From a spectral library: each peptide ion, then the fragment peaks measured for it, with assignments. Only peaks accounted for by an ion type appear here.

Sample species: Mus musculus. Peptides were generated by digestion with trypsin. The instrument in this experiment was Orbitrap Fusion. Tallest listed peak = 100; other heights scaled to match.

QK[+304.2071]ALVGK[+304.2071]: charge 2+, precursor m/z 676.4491
305.22 / 91 <intact tag>
451.32 / 42 <y1>
508.34 / 100 <y2>
589.40 / 20 <y3-H2O>
607.41 / 94 <y3>
632.41 / 51 <b3>
702.49 / 18 <y4-H2O>
717.50 / 33 <a4>
728.47 / 23 <b4-NH3>
745.49 / 51 <b4>
844.56 / 35 <b5>
ID confidence: fairly confident

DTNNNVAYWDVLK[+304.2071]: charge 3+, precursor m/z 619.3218
136.08 / 27 <Imm-Y>
159.09 / 46 <Imm-W>
189.09 / 5 <a2>
214.12 / 4 <internal-NV>
217.08 / 5 <b2>
229.09 / 14 <internal-NN>
285.16 / 3 <internal-NVA>
302.11 / 15 <internal-WD>
305.22 / 9 <intact tag>
322.16 / 6 <internal-YW-CO>
328.16 / 4 <internal-NNV>
343.14 / 6 <internal-NNN>
350.15 / 4 <internal-YW>
427.16 / 4 <b4-H2O>
451.32 / 100 <y1>
465.18 / 5 <internal-YWD>
542.19 / 8 <b5-NH3>
559.21 / 9 <b5>
564.41 / 64 <y2>
641.26 / 10 <b6-NH3>
658.28 / 9 <b6>
663.47 / 14 <y3>
712.29 / 6 <b7-NH3>
778.50 / 9 <y4>
875.36 / 4 <b8-NH3>
ID confidence: confident

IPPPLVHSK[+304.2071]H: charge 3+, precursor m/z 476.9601
110.07 / 39 <Imm-H>
156.08 / 44 <y1>
183.15 / 100 <a2>
195.11 / 21 <internal-PP>
211.14 / 84 <b2>
305.22 / 36 <intact tag>
308.20 / 44 <b3>
310.21 / 17 <internal-PLV>
338.21 / 24 <y3 2+>
374.56 / 30 <y7 3+>
406.74 / 49 <y4 2+>
406.91 / 29 <y8 3+>
407.27 / 53 <internal-PPLV>
447.27 / 29 <y5-H2O 2+>
456.27 / 14 <y5 2+>
512.82 / 24 <y6 2+>
518.34 / 20 <b5>
520.34 / 25 <internal-SK[+304.2071]>
552.34 / 14 <y7-H2O 2+>
561.34 / 81 <y7 2+>
588.38 / 28 <y2>
609.87 / 71 <y8 2+>
657.40 / 28 <y3-H2O>
675.41 / 72 <y3>
812.47 / 54 <y4>
911.54 / 16 <y5>
ID confidence: confident